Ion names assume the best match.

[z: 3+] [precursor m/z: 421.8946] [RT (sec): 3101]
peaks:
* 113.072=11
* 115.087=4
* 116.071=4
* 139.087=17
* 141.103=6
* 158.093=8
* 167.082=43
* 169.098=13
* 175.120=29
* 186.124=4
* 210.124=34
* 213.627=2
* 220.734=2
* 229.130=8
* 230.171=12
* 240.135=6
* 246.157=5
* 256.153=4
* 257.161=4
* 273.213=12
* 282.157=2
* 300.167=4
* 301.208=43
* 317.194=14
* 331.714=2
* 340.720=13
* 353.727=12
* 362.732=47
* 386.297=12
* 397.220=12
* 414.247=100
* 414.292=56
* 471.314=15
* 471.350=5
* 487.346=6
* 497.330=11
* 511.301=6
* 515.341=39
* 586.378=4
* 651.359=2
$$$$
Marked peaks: 141.103 -> internal PA-CO, 158.093 -> y1-NH3, 169.098 -> internal PA, 175.120 -> y1, 229.130 -> y2-NH3, 230.171 -> tag ion, 240.135 -> internal PAA, 246.157 -> y2, 256.153 -> y5 2+, 273.213 -> a1, 300.167 -> y3-NH3, 301.208 -> b1, 317.194 -> y3, 386.297 -> a2, 397.220 -> y4-NH3, 414.247 -> y4, 414.292 -> b2, 487.346 -> a3, 497.330 -> b3-H2O, 511.301 -> y5, 515.341 -> b3, 586.378 -> b4, 651.359 -> y7-H3PO4
Candidates: {"(tmt)-ALTAS(ph)PPAAR": "99%"}
Modified residues: a TMT 6/10/11-plex tag on the N-terminus and phosphorylation on S5; Error: +2.6 ppm; Share of listed intensity explained: 65%; Bond coverage: 9 of 9; From protein: SH3 and multiple ankyrin repeat domains protein 1 (Shank1, D3YZU1); Measured neutral mass: 1262.662 Da

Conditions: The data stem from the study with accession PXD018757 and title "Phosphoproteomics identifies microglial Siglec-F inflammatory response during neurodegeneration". The sample originates from Mus musculus. Sample conditions: method: TMT labelled, phosphopeptide enrichment, LC-MS/MS. Digestion of the proteins employed trypsin. Tandem mass spectra were obtained by HCD.